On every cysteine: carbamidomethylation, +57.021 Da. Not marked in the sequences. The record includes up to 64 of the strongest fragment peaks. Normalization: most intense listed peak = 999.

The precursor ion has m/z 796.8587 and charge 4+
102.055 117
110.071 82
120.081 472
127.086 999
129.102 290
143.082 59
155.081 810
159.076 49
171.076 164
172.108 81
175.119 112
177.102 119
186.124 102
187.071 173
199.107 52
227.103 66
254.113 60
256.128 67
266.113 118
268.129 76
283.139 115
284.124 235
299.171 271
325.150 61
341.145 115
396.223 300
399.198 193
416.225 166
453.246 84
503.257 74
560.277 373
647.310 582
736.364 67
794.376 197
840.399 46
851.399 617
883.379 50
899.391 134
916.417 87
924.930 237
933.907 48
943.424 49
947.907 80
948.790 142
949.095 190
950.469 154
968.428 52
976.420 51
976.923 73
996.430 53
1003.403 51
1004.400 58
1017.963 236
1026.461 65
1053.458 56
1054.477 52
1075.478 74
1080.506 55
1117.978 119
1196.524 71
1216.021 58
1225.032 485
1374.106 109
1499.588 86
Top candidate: GPEGPP[+15.9949]GKP[+15.9949]GEDGEP[+15.9949]GRNGNTGEVGFSGSP[+15.9949]GAR
Estimated confidence: moderate
Annotated peaks:
102.055 117 imm. E
110.071 82 ?
120.081 472 imm. F
127.086 999 a2+
129.102 290 ?
143.082 59 int(P[+15.9949]G-CO)
155.081 810 b2+
159.076 49 int(TG)
171.076 164 int(P[+15.9949]G)
172.108 81 ?
175.119 112 y1+
177.102 119 ?
186.124 102 int(GK)
187.071 173 int(EG)
199.107 52 int(PE-CO)
227.103 66 int(PE)
254.113 60 ?
256.128 67 a3+
266.113 118 b3-H2O+
268.129 76 int(GPP[+15.9949])
283.139 115 ?
284.124 235 b3+
299.171 271 int(P[+15.9949]GK)
325.150 61 int(GPP[+15.9949]G)
341.145 115 b4+
396.223 300 int(PP[+15.9949]GK)
399.198 193 y4-NH3+
416.225 166 y4+
453.246 84 ?
503.257 74 y5+
560.277 373 y6+
647.310 582 y7+
736.364 67 b8+
794.376 197 y8+
840.399 46 ?
851.399 617 y9+
883.379 50 ?
899.391 134 ?
916.417 87 y28+++
924.930 237 y19++
933.907 48 ?
943.424 49 ?
947.907 80 ?
948.790 142 ?
949.095 190 ?
950.469 154 y10+
968.428 52 ?
976.420 51 ?
976.923 73 ?
996.430 53 ?
1003.403 51 ?
1004.400 58 ?
1017.963 236 y21++
1026.461 65 ?
1053.458 56 b22++
1054.477 52 ?
1075.478 74 y22++
1080.506 55 ?
1117.978 119 b23++
1196.524 71 ?
1216.021 58 y25-H2O++
1225.032 485 y25++
1374.106 109 y28++
1499.588 86 ?

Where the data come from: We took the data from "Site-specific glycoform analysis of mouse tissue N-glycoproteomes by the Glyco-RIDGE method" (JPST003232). The sample under study is from Mus musculus. The sample: material: stomach. Protease used: trypsin. Tandem mass spectra were obtained on LTQ Orbitrap Velos.